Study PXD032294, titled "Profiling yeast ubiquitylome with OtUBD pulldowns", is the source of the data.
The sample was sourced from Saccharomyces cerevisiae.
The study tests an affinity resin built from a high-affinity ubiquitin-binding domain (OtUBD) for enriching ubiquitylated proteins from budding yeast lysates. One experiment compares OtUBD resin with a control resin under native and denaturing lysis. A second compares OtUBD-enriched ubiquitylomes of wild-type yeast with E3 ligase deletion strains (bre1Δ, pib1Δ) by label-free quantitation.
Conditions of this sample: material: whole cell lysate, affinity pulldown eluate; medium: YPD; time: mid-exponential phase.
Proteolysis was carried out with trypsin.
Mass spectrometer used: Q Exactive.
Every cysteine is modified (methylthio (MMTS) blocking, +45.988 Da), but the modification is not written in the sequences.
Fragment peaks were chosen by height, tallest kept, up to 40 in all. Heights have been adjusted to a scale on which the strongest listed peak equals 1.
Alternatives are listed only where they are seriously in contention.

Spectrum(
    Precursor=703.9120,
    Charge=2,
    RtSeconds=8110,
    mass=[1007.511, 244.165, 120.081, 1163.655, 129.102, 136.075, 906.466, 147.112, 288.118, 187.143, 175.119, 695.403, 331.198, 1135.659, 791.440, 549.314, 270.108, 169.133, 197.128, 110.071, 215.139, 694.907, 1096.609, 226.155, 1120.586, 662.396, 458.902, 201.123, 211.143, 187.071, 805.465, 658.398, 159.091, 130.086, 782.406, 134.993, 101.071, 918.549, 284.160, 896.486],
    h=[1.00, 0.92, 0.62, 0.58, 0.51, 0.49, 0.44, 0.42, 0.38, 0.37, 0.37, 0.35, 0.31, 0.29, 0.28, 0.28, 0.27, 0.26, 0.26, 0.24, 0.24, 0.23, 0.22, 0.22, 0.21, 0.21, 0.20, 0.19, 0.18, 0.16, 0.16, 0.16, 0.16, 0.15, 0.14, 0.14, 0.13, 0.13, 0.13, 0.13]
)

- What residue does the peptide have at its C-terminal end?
  Lysine (K).

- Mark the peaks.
    147.112 y1 +K
  244.165 y2 +P
  331.198 y3 +S
  658.398 b5
  805.465 b6 +F
  918.549 b7 +L
  1163.655 b10 +TGS
  129.102 y1-H2O
  130.086 y1-NH3
  226.155 y2-H2O
  1120.586 y10-NH3
  1135.659 a10
  694.907 parent-H2O++
  695.403 parent-NH3++
  101.071 Imm-Q
  120.081 Imm-F

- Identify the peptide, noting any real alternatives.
  RLFLQFLTGSPK [very high, 99%]